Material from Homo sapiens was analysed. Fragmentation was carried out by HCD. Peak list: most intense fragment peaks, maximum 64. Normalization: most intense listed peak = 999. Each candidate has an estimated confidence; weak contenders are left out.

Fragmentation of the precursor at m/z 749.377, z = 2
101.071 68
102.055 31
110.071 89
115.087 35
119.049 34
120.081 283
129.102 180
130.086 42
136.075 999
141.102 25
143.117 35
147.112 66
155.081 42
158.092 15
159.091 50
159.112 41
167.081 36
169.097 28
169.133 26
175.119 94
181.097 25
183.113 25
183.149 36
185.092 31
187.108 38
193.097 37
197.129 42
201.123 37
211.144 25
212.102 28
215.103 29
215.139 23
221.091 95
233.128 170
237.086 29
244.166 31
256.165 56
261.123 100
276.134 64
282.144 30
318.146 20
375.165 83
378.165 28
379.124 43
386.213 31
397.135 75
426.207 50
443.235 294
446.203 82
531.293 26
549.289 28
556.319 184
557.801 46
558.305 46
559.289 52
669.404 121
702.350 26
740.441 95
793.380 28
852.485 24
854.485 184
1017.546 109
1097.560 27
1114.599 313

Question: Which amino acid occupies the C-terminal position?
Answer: It is arginine (R).

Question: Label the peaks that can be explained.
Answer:
136.075  imm Y
1114.599  y10
443.235  y4
854.485  y8
556.319  y5
233.128  int YP-CO
669.404  y6
1017.546  y9
261.123  int YP
740.441  y7
221.091  b2
175.119  y1
375.165  int PYN
446.203  int PYNA
559.289  int PYNAL
426.207  y4-NH3
558.305  y10^2 M+1
557.801  y10^2
155.081  int GP
193.097  a2
386.213  y3
212.102  int PN
549.289  y10-NH3^2
318.146  int GYP
158.092  y1-NH3

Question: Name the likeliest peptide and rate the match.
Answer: YGYPYNALIGPNR
Estimated confidence: 0.99

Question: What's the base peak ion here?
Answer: m/z 136.075: imm Y, the immonium ion of tyrosine.

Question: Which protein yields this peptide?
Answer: RNA-binding protein 47 (RBM47, A0AV96), residues 357 to 369.

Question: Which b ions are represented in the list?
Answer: b2.